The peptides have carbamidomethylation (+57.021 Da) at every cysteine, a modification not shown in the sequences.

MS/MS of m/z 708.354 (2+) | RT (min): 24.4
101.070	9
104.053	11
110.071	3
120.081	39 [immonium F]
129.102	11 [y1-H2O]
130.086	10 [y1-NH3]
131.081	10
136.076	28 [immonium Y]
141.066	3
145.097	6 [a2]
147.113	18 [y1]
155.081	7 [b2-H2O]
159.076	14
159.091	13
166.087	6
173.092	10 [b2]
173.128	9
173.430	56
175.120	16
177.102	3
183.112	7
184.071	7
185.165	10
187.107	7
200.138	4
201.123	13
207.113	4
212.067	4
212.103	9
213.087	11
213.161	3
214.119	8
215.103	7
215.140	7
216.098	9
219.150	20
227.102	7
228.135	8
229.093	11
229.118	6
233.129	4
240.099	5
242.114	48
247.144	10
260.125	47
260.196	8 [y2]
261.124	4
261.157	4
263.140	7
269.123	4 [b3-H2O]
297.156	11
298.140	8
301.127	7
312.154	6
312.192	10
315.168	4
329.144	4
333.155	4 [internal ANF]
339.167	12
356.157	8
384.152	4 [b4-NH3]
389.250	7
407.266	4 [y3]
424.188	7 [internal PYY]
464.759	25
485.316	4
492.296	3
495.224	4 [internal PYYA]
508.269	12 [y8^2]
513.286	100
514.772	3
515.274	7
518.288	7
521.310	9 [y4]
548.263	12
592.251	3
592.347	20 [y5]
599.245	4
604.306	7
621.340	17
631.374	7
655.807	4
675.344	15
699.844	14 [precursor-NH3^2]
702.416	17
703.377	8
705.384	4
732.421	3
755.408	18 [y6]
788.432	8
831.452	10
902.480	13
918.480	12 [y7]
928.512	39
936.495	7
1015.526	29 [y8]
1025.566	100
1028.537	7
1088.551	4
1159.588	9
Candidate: ATNNPYYANFIK [99%]
Molecular formula: C66H94N16O19
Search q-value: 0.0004
Measured neutral mass: 1414.693 Da

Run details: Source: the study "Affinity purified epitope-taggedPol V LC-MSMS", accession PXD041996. Sampled organism(s): Arabidopsis thaliana. Conditions of this sample: strain: T87 cell line; material: cultured cells; genotype: stably expressing 3xFLAG-10xHis-NRPE1 and GFP; extract: anti-FLAG affinity purified Pol V complex; medium: JPL3 medium. Proteolysis was carried out with trypsin. Instrument and fragmentation method: Q Exactive, HCD.